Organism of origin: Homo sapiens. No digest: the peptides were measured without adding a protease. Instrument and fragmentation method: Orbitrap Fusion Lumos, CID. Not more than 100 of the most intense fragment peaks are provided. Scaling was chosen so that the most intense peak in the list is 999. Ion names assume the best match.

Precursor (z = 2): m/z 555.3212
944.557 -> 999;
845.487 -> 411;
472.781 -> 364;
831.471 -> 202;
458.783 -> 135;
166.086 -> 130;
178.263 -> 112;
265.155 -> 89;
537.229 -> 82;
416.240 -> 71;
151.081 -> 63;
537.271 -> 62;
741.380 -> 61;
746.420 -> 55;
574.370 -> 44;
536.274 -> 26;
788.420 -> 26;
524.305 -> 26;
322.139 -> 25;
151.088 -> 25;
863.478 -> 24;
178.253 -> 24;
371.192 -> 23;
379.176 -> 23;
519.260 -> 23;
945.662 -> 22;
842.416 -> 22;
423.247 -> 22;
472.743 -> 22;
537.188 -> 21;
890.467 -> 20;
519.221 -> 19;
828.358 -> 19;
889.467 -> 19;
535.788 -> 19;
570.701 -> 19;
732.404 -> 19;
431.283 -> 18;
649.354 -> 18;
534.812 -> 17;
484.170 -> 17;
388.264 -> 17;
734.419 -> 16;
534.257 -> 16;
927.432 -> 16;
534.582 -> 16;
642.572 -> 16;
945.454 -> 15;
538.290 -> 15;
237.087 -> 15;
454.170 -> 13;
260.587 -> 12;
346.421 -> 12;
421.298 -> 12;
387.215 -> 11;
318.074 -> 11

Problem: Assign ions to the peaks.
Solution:
y1+	166.086
y2+	265.155
y5+	536.274
y6+	649.354
b5+	574.370
b7+	746.420
b8+	845.487
b8++	423.247
b9+	944.557
b9++	472.781
internal GDVV	371.192

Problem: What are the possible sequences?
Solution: IPHLLGDVVF (99%)

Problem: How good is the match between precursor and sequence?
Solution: With a calculated m/z of 555.3213, the error comes to -0.2 ppm.

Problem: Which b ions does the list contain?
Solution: b5, b7, b8 and b9.